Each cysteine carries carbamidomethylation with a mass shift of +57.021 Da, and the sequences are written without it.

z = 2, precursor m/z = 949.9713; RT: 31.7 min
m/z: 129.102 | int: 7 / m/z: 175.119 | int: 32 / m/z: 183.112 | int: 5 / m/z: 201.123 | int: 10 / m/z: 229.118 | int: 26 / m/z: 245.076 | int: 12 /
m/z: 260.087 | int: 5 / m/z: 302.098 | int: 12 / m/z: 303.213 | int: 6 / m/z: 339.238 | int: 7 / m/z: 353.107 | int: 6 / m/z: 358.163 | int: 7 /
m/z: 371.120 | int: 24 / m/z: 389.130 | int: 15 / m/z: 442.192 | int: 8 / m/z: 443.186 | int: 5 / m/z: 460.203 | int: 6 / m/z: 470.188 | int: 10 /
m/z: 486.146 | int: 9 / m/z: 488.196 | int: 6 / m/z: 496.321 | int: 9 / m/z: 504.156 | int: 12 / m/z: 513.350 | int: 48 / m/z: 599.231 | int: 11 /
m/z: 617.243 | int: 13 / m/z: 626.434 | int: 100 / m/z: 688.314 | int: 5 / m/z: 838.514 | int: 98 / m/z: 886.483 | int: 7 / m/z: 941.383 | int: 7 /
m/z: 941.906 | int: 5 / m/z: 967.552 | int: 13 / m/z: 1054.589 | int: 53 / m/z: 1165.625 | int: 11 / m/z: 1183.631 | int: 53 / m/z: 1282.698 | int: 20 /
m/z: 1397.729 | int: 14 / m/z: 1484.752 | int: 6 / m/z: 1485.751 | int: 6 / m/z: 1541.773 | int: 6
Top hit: LDEGSDVESEPDLPLKR, 0.99
Mods: none; Formula: C80H131N21O32; Monoisotopic mass: 1897.9269 Da; Error: +0.6 ppm; Bond coverage: 13 of 16; Neutral mass: 1897.928 Da
Marked peaks:
ion	m/z
y1	175.119
a2	201.123
b2	229.118
int. DE	245.076
int. GSD	260.087
int. DEG	302.098
y2	303.213
int. PLK	339.238
b3	358.163
int. DEGS	389.130
y4-NH3	496.321
y4	513.350
b6-H2O	599.231
b6	617.243
y5	626.434
y7	838.514
y8	967.552
y9	1054.589
y10-H2O	1165.625
y10	1183.631
y11	1282.698
y12	1397.729
y13	1484.752
y13 iso1	1485.751
y14	1541.773

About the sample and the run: Recorded for this sample: run type: standard. Fragmentation was carried out by HCD. Material: synthetic peptides.